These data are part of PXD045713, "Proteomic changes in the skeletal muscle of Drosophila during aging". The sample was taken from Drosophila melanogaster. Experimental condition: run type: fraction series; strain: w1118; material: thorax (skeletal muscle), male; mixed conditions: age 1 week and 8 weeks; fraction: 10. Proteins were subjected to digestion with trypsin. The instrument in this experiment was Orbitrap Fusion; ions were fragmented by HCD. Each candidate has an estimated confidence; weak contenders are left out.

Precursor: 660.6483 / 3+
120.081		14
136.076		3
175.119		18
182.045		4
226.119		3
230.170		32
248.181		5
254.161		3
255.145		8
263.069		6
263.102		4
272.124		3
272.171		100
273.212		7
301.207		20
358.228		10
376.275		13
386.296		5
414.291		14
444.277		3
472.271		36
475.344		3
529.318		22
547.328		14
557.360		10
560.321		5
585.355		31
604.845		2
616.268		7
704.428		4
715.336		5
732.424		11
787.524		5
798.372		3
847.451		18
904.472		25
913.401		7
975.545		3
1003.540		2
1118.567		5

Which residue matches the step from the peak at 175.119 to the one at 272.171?
The interval measures 97.052 and matches proline (P), residue mass 97.053.

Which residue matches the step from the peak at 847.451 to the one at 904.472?
It works out to 57.021, which fits glycine (G) (residue mass 57.021).

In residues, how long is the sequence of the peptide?
Length: 15 residues.

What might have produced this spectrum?
[+229.1629]-QNLFDGVDM[+15.9949]VNDDPR (confidence 0.99)

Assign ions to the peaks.
* 175.119 = y1
* 272.171 = y2
* 616.268 = y5
* 715.336 = y6
* 358.228 = b1
* 472.271 = b2
* 585.355 = b3
* 732.424 = b4
* 847.451 = b5
* 904.472 = b6
* 1003.540 = b7
* 1118.567 = b8
* 254.161 = y2-H2O
* 255.145 = y2-NH3
* 798.372 = y7-CH4SO
* 913.401 = y8-CH4SO
* 444.277 = a2
* 557.360 = a3
* 704.428 = a4
* 975.545 = a7
* 263.069 = internal DM[+15.9949]
* 263.102 = internal FD
* 272.124 = internal DGV
* 120.081 = F immonium
* 230.170 = intact tag

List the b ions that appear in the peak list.
b1, b2, b3, b4, b5, b6, b7 and b8.

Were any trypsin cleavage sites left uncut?
No missed sites.

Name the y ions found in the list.
y1, y2, y5 and y6.

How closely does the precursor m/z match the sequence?
The expected m/z is 660.6492, making the error -1.3 ppm.